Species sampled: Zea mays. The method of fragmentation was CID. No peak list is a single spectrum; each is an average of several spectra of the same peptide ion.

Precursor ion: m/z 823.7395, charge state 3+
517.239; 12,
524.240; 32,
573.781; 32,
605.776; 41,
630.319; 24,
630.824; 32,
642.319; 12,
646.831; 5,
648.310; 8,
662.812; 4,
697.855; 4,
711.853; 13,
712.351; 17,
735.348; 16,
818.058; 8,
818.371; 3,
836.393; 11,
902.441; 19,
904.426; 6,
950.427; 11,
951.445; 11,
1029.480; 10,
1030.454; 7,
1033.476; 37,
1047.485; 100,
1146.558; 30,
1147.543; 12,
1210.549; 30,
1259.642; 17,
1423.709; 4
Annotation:
y6: 648.310
y7 +S: 735.348
y8 +T: 836.393
y9 +N: 950.427
y10 +P: 1047.485
y10++: 524.240
y11 +Y: 1210.549
y11++: 605.776
b6: 642.319
b8 +PY: 902.441
b9 +M: 1033.476
b9++: 517.239
b10 +L: 1146.558
b10++: 573.781
b11 +L: 1259.642
b11++: 630.319
b12++ +Y: 711.853
y8-H2O: 818.371
y10-H2O: 1029.480
y10-NH3: 1030.454
precursor-NH3+++: 818.058
b11++ isotope: 630.824
b12++ isotope: 712.351
y9 isotope: 951.445
b10 isotope: 1147.543
Leading candidate: KGPVEMPYMLLYPNTSDVTGEK
How sure: high
Molecular formula: C110H173N25O35S2 | Calculated monoisotopic mass: 2468.1967 Da | Explained intensity: 96%